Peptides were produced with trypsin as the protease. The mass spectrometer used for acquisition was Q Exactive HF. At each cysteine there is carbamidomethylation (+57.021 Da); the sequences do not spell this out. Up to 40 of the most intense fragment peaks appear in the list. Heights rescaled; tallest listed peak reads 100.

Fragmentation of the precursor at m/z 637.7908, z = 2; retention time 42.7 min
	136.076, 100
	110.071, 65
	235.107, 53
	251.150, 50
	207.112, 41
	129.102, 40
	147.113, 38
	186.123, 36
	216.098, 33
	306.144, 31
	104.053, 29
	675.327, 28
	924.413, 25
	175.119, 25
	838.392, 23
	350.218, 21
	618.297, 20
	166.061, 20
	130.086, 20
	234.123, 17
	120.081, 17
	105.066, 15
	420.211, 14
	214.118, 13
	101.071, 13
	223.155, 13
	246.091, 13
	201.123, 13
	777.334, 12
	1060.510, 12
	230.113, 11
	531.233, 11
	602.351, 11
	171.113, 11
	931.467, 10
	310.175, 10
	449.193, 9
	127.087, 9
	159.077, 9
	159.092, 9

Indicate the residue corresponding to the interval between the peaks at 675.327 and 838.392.
The separation is 163.065, consistent with tyrosine (Y) at residue mass 163.063.

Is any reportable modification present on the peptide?
Modifications to report: none.

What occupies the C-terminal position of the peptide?
Lysine, i.e. K.

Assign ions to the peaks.
104.05 imm M | 129.10 y1-H2O+ | 130.09 y1-NH3+ | 136.08 imm Y | 147.11 y1+ | 159.08 internal-TG | 207.11 a2+ | 235.11 b2+ | 306.14 b3+ | 420.21 y4+ | 675.33 y7+ | 838.39 y8+

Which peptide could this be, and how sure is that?
YAAMYGPTTGDK
Confidence: firm, 99%

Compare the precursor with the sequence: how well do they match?
Theoretical m/z = 637.7897, thus error = +1.7 ppm.

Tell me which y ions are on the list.
y1, y4, y7 and y8.

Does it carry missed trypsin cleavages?
Count: 0.